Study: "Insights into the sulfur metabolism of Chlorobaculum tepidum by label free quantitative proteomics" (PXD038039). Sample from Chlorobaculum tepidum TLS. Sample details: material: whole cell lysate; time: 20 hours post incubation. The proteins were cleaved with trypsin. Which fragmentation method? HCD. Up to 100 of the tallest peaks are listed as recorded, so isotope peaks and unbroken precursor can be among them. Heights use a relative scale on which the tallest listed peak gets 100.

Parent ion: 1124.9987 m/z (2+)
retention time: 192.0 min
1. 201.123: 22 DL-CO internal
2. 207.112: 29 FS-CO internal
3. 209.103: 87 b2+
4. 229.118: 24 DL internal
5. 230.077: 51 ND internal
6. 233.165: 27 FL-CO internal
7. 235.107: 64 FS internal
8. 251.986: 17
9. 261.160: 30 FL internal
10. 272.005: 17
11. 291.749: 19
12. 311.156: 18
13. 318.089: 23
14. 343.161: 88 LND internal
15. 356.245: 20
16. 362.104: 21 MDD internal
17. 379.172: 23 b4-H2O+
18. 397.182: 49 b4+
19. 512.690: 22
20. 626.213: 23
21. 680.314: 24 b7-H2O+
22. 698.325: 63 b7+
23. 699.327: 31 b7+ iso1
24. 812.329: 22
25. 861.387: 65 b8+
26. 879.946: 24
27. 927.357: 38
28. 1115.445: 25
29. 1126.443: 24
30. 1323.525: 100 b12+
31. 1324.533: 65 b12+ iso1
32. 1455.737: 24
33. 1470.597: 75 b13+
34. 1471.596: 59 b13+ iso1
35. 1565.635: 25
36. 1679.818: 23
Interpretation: HATSPGFYTMDDFLNDLFSA (good, 90%)
Elemental formula: C102H141N23O33S
Explained intensity: 73%
Taxon: Chlorobaculum tepidum
Order not shown by the fragments: H1-A2, T3-S4, P5-F7, T9-D12, L14-A20